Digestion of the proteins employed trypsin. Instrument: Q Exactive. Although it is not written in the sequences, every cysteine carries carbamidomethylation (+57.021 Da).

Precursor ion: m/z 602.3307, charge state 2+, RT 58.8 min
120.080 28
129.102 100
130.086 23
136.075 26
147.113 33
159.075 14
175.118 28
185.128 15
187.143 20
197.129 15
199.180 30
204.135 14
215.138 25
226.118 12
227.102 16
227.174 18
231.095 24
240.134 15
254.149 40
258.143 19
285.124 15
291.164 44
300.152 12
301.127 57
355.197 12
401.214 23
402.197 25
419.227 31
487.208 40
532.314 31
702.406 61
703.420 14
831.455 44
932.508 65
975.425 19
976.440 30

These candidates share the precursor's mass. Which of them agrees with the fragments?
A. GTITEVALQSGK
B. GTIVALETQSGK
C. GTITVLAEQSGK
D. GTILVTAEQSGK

It is A, GTITEVALQSGK.

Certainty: secure, 99%
Peak annotations:
129.102: y1-H2O
130.086: y1-NH3
147.113: y1
159.075: b2
185.128: int(AL)
187.143: int(TI-CO)
197.129: int(TI-H2O)
204.135: y2
215.138: int(TI)
231.095: int(TE)
254.149: b3-H2O
291.164: y3
355.197: b4-H2O
401.214: y4-H2O
402.197: y4-NH3
419.227: y4
532.314: y5
702.406: y7
831.455: y8
932.508: y9